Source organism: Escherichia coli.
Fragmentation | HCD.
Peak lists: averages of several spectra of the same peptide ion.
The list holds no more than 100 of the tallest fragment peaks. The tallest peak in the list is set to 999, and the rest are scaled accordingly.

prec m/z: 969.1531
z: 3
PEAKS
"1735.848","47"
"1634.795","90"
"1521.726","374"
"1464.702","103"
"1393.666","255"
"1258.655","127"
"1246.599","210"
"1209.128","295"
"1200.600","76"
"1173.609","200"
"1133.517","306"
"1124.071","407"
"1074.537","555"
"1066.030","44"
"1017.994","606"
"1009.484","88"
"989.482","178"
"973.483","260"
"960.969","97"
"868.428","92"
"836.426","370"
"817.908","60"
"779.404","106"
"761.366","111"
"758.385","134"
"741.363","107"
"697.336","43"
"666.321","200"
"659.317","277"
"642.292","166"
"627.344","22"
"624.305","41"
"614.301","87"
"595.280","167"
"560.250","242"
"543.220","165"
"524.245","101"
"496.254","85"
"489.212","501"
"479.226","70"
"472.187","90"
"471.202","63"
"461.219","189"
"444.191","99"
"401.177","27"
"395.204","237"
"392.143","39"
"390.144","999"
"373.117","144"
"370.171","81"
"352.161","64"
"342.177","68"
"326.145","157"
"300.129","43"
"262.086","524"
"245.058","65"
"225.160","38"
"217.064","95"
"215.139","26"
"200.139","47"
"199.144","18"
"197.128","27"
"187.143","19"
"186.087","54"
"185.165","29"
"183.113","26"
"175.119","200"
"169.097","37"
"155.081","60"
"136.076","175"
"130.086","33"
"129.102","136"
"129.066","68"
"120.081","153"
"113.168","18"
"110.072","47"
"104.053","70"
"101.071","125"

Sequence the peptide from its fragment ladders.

The precursor is at m/z 969.1531, its charge is 3+, and its neutral mass is 2904.437 Da.

y series, C-terminal end first, starting from the mass of water plus a proton (19.018):
y1 175.119: +156.101 = R
y3 395.204: +220.085 = a mass that would fit G + Y
y4 524.245: +129.041 = E
y5 595.280: +71.035 = A
y6 666.321: +71.041 = A
y7 779.404: +113.083 = L/I
y8 836.426: +57.022 = G
y9 973.483: +137.057 = H
y ion 1133.517: +160.034 = a mass that would fit C + G
y ion 1246.599: +113.082 = L/I
y ion 1393.666: +147.067 = F
y ion 1464.702: +71.036 = A
y ion 1521.726: +57.024 = G
y ion 1634.795: +113.069 = L/I
y ion 1735.848: +101.053 = T
Delta (MH+ - last y): 1169.60 = a stretch of undetermined residues

Take a proton (1.007) as the start and read the b series from the N-terminus:
b2 262.086: +261.079 = a mass that would fit M(+15.99) + N
b3 390.144: +128.058 = Q
b4 489.212: +99.068 = V
b5 560.250: +71.038 = A
b6 659.317: +99.067 = V
b7 758.385: +99.068 = V

b 758.385 plus y 1735.848 differs from the neutral mass plus two protons by 412.22 = a stretch of undetermined residues

Partial sequence: {261.079}QVAVV{412.22}TLGAFL{160.034}HGLAAE{220.085}R. Any L could be I.

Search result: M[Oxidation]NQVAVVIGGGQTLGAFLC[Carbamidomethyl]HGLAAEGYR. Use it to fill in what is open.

261.079: M[Oxidation]N, 261.078 by calculation
412.22: IGGGQ, 412.207 by calculation
160.034: C[Carbamidomethyl], 160.031 by calculation
220.085: GY, 220.085 by calculation
Peptide mass: 2904.437 Da (calculated).

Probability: 99%
Ion assignments: imm. Q = 101.071 | imm. M = 104.053 | imm. H = 110.072 | imm. F = 120.081 | internal GA = 129.066 | imm. Y = 136.076 | y1 = 175.119 | internal GQ = 186.087 | internal TL-CO = 187.143 | internal TL-H2O = 197.128 | internal VV = 199.144 | internal TL = 215.139 | b2-NH3 = 245.058 | b2 = 262.086 | internal GGGQ = 300.129 | b3-CH4SO = 326.145 | internal NQV = 342.177 | b3-NH3 = 373.117 | b3 = 390.144 | y3 = 395.204 | a4 = 461.219 | b4-H2O = 471.202 | b4-NH3 = 472.187 | b4 = 489.212 | b5-CH4SO = 496.254 | y4 = 524.245 | b5-NH3 = 543.220 | b5 = 560.250 | y5 = 595.280 | b6-NH3 = 642.292 | b6 = 659.317 | y6 = 666.321 | y12^2+ = 697.336 | b7-NH3 = 741.363 | b7 = 758.385 | y14^2+ = 761.366 | y7 = 779.404 | y15^2+ = 817.908 | y8 = 836.426 | y16^2+ = 868.428 | y18^2+ = 960.969 | y9 = 973.483 | y19^2+ = 989.482 | y20-NH3^2+ = 1009.484 | y20^2+ = 1017.994 | y21-NH3^2+ = 1066.030 | y21^2+ = 1074.537 | y22^2+ = 1124.071 | y10 = 1133.517 | y23^2+ = 1173.609 | y24-NH3^2+ = 1200.600 | y24^2+ = 1209.128 | y11 = 1246.599 | y25^2+ = 1258.655 | y12 = 1393.666 | y13 = 1464.702 | y14 = 1521.726 | y15 = 1634.795 | y16 = 1735.848